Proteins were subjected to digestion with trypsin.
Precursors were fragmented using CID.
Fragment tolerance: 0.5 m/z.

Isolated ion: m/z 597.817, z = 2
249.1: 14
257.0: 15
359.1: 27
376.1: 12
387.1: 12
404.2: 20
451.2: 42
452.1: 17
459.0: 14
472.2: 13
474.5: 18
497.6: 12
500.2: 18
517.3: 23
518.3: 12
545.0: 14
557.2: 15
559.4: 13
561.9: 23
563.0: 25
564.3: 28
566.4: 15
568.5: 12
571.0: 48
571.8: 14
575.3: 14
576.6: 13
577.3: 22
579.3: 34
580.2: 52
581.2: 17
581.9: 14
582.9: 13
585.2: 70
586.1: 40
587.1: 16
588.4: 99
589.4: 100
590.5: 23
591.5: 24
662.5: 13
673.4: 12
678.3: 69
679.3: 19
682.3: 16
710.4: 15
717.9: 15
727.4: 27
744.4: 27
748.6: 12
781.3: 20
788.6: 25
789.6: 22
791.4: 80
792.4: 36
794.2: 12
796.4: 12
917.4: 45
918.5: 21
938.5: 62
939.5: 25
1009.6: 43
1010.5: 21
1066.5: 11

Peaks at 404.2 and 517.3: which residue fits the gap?
The gap equals 113.1 and corresponds to leucine or isoleucine (L/I), which has a residue mass of 113.1.

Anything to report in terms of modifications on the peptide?
None.

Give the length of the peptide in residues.
10 amino acid residues.

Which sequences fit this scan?
  ANAFLNIFER [very strong]

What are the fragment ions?
451.2 y_3, 564.3 y_4, 678.3 y_5, 791.4 y_6, 938.5 y_7, 1009.6 y_8, 257.0 b_3, 404.2 b_4, 517.3 b_5, 744.4 b_7, 387.1 b_4-17, 500.2 b_5-17, 727.4 b_7-17, 376.1 a_4, 452.1 y_3 M+1, 679.3 y_5 M+1, 792.4 y_6 M+1, 939.5 y_7 M+1, 1010.5 y_8 M+1

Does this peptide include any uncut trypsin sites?
Missed sites: 0.